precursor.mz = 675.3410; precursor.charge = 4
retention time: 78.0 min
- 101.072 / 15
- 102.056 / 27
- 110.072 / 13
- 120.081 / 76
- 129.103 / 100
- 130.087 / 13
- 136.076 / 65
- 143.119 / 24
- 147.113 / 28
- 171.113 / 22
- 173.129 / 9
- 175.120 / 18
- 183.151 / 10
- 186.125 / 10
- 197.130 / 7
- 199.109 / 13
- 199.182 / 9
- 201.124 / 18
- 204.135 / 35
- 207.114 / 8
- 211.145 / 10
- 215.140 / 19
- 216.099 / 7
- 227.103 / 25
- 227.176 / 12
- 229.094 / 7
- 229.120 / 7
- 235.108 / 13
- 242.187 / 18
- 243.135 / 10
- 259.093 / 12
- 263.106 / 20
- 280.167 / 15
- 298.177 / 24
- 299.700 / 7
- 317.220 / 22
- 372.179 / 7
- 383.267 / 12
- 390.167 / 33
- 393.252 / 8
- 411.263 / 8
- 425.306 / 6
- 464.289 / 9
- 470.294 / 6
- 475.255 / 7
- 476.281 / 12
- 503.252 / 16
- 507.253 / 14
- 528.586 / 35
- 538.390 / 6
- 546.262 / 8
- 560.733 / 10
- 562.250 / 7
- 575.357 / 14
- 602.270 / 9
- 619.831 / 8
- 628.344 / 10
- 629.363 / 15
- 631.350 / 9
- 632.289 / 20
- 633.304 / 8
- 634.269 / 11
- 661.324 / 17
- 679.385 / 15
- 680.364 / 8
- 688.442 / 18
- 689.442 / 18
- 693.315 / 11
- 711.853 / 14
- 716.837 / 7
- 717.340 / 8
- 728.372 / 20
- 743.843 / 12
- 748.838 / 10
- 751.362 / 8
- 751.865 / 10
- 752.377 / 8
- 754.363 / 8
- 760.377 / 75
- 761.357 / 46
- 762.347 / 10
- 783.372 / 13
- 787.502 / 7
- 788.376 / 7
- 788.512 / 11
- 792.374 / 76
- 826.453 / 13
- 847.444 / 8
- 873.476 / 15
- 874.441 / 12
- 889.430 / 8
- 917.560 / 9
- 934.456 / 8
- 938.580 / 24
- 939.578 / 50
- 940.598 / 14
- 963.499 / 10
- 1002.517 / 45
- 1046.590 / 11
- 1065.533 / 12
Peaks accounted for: 147.113 y1 | 204.135 y2 | 317.220 y3 | 464.289 y4 | 679.385 y6 | 826.453 y7 | 743.843 y12++ | 792.374 y13++ | 528.586 y13+++ | 242.187 b2 | 631.350 b5 | 873.476 b7 | 1002.517 b8 | 129.103 y1-H2O | 130.087 y1-NH3 | 186.125 y2-H2O | 711.853 y12-CH4SO++ | 760.377 y13-CH4SO++ | 783.372 y13-H2O++ | 372.179 int(LEE) | 390.167 int(PEY) | 503.252 int(PEYL) | 101.072 imm(Q) | 102.056 imm(E) | 110.072 imm(H) | 120.081 imm(F) | 136.076 imm(Y)
Peptide candidates:
- LKPEYLEELPTM[+15.9949]M[+15.9949]QHFSQFLGK | 0.99
Mods: oxidation on M12 and oxidation on M13; Matched intensity: 47%; Backbone bonds with an ion: 12 of 21; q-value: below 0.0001; Source protein: Glutathione S-transferase Mu 4 (GSTM4, Q03013); Observed mass: 2697.335 Da
Apparently also in the isolation window: VGFEEVIVVTTR (2+), giving 175.120 y1 | 562.250 b5 | 575.357 y5 | 661.324 b6 | 688.442 y6 | 787.502 y7

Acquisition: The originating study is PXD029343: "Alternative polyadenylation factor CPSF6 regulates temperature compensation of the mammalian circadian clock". The sample was prepared from Homo sapiens. Experimental condition: strain: U-2 OS; material: cells. Digestion: trypsin. Instrument: Q Exactive HF; fragmentation: HCD.